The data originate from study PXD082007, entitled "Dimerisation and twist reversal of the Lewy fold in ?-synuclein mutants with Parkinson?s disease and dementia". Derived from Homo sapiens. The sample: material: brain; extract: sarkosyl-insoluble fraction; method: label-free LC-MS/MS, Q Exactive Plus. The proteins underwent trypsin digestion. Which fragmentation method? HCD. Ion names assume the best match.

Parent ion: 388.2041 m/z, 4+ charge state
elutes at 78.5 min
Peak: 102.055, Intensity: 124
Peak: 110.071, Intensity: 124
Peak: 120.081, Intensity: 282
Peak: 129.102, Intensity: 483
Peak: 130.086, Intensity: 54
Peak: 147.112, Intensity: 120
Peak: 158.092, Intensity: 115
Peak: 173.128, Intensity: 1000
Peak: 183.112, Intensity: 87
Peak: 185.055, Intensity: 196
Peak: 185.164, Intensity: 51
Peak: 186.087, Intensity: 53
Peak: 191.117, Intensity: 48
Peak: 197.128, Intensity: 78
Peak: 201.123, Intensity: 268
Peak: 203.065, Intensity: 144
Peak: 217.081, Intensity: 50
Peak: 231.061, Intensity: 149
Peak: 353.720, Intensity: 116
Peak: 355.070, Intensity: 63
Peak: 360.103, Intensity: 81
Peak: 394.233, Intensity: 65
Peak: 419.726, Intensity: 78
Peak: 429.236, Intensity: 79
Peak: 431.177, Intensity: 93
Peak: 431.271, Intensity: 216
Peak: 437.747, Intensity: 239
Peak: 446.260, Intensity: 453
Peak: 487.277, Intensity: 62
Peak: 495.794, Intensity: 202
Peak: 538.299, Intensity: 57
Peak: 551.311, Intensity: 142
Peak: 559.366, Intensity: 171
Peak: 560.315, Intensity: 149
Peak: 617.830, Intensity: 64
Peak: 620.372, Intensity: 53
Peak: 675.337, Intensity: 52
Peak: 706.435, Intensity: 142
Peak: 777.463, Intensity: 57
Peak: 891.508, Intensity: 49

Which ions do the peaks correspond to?
173.128  a2
129.102  y1-H2O
446.260  y7^2
120.081  F immonium
201.123  b2
437.747  y7-NH3^2
431.271  y3
495.794  y8^2
559.366  y4
231.061  int. DD
560.315  y9^2
203.065  int. DD-CO
551.311  y9-H2O^2
706.435  y5
102.055  E immonium
147.112  y1
353.720  y5^2
158.092  int. NA-CO
431.177  b4
183.112  b2-H2O
360.103  int. DDE
617.830  y10^2
487.277  y8-NH3^2
777.463  y6
130.086  y1-NH3
186.087  int. NA
675.337  y11^2
891.508  y7

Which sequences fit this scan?
1) SLDDEVNAFKQRK (99%)

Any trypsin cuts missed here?
Yes; the enzyme missed 2, after K10 and R12.